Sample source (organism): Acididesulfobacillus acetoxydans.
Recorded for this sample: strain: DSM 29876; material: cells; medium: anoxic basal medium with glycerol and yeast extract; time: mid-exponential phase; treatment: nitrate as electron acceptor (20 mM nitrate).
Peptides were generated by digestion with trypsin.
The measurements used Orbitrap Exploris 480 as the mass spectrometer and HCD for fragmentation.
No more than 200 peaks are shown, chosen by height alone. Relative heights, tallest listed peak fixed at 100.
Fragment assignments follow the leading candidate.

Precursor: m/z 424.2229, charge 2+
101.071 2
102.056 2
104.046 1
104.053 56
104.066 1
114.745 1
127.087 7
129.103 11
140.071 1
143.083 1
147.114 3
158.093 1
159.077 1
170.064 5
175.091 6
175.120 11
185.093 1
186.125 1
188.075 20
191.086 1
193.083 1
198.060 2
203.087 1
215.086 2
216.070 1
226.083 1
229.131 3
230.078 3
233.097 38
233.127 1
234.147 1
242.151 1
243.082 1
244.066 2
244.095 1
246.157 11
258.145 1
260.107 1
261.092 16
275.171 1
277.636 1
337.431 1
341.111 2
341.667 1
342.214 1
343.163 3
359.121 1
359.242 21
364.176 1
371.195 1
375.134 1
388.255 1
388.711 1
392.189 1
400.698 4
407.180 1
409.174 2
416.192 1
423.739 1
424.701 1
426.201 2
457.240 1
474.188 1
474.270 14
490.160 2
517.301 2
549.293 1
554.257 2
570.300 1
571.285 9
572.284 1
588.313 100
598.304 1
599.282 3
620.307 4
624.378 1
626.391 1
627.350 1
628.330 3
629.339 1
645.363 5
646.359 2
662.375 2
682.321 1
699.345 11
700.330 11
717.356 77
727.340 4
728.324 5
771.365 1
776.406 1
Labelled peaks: y1 +K 147.114, y2 +Q 275.171, y3 +L 388.255, y4 +E 517.301, y5 +Q 645.363, y6 +M 776.406, y6^2 388.711, b2 +AM 203.087, y1-H2O 129.103, y2-NH3 258.145, y5-H2O 627.350, y5-NH3 628.330, a2 175.091, immonium Q 101.071, immonium E 102.056, immonium M 104.053, y5-NH3 13C 629.339
ID: AMQELQK (almost certain)
Elemental formula: C35H62N10O12S
Calculated mass: 846.4269 Da
Precursor error: +5.1 ppm
Explained intensity: 18%
Bond coverage: 6 of 6
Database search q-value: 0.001
From protein: Nucleoside recognition (DEACI_2573, A0A8S0W8T2)
Location: 114-120
Residues the ladder does not order: none
Looks chimeric with: MENDIAR (2+), giving y1 175.120, y2 246.157, b2 261.092, y3 359.242, b3 375.134, y4 474.270, b4 490.160, y5 588.313, y6 717.356